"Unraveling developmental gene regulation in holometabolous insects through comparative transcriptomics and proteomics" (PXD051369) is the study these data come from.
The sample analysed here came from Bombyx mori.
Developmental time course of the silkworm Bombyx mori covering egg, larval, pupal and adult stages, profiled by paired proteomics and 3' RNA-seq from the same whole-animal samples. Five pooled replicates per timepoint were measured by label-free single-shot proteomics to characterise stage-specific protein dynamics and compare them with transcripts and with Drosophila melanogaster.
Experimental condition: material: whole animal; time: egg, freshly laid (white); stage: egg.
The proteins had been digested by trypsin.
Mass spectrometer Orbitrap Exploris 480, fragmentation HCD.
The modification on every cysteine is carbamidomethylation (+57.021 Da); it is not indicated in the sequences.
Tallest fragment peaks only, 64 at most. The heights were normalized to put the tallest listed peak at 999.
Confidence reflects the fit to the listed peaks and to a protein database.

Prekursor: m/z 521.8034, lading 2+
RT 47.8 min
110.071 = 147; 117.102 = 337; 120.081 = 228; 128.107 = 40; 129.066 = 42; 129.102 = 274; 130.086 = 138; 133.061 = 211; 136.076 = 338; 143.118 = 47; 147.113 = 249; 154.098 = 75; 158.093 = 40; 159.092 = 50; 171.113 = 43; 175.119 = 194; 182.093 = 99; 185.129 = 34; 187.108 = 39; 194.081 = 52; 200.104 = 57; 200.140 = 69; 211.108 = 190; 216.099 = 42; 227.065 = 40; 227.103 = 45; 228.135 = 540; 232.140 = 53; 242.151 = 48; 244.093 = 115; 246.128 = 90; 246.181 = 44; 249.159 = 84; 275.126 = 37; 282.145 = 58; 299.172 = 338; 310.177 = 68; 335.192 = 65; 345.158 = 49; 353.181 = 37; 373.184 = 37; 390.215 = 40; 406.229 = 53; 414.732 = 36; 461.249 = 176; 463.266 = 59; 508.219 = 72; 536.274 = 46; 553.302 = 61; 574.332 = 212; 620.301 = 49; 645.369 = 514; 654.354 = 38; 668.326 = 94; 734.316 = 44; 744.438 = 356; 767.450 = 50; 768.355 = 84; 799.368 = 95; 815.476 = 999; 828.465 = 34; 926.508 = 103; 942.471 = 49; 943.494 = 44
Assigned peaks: {"y_1 +R": 175.119, "y_3 +NT": 390.215, "y_4 +A": 461.249, "y_5 +I": 574.332, "y_6 +A": 645.369, "y_7 +V": 744.438, "y_8 +A": 815.476, "b_2 +VQ": 228.135, "b_3 +A": 299.172, "b_8": 767.450, "y_1-NH3": 158.093, "y_3-NH3": 373.184, "y_9-NH3": 926.508, "y_9-H2O²⁺": 463.266, "b_2-NH3": 211.108, "b_3-NH3": 282.145, "a_2": 200.140, "AV-CO internal": 143.118, "AV internal": 171.113, "AI internal": 185.129, "QA internal": 200.104, "NT internal": 216.099, "AVA internal": 242.151}
Candidates:
1. VQAVAIANTR (99%)
PTMs: none | Calculated mass: 1041.5931 Da | Precursor mass error: -0.8 ppm | Explained intensity: 52% | Bond coverage: 8 of 9 | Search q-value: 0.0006 | Order taken from the database: V1-Q2